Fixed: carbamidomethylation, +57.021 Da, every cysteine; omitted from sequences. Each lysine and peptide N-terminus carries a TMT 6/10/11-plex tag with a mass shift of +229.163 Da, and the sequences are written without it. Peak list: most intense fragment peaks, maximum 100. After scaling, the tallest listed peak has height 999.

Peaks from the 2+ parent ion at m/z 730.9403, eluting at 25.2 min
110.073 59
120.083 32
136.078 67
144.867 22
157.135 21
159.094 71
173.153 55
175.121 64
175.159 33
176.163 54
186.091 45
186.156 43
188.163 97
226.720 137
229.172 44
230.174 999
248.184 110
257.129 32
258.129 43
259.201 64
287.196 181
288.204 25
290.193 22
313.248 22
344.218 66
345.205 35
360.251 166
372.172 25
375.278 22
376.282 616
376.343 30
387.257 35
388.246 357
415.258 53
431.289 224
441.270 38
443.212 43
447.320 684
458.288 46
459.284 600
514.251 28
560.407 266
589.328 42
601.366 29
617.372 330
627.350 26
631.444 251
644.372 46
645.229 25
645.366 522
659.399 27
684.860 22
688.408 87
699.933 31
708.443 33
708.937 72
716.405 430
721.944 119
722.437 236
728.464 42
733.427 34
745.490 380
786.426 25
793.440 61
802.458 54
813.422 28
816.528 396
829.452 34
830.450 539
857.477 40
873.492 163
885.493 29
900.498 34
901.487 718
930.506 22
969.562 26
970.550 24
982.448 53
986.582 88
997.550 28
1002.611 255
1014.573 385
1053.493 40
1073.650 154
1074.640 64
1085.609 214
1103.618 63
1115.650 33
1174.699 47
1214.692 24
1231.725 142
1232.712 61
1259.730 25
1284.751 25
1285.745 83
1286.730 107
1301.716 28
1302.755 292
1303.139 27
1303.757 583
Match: GTAWANAIAK
Confidence: 99%
Other possibilities: nothing close
Mods: only the fixed ones | Explained intensity: 74% | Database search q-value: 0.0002 | Protein: (thale cress) hypothetical protein (AXX17_At1g17890, A0A178W6J0)
Identified fragments: 159.094 immonium W, 186.091 int(AN), 230.174 intact tag, 257.129 int(ANA), 258.129 int(AW), 259.201 a1, 287.196 b1, 288.204 b1 iso1, 360.251 a2, 372.172 int(WAN), 376.282 y1, 388.246 b2, 431.289 a3, 441.270 b3-H2O, 443.212 int(AWAN), 447.320 y2, 459.284 b3, 560.407 y3, 617.372 a4, 627.350 b4-H2O, 631.444 y4, 645.366 b4, 688.408 a5, 716.405 b5, 721.944 prec-H2O 2+, 722.437 prec-NH3 2+, 728.464 y5-NH3, 745.490 y5, 802.458 a6, 813.422 b6-NH3, 816.528 y6, 830.450 b6, 873.492 a7, 901.487 b7, 986.582 a8, 997.550 b8-NH3, 1002.611 y7, 1014.573 b8, 1073.650 y8, 1074.640 y8 iso1, 1085.609 b9, 1174.699 y9

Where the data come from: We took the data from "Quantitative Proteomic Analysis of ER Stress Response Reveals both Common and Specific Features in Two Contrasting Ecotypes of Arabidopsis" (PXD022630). The sample is from Arabidopsis thaliana. Experimental condition: material: whole seedlings. Digest: trypsin. The spectra come from Q Exactive, and fragmentation was by HCD.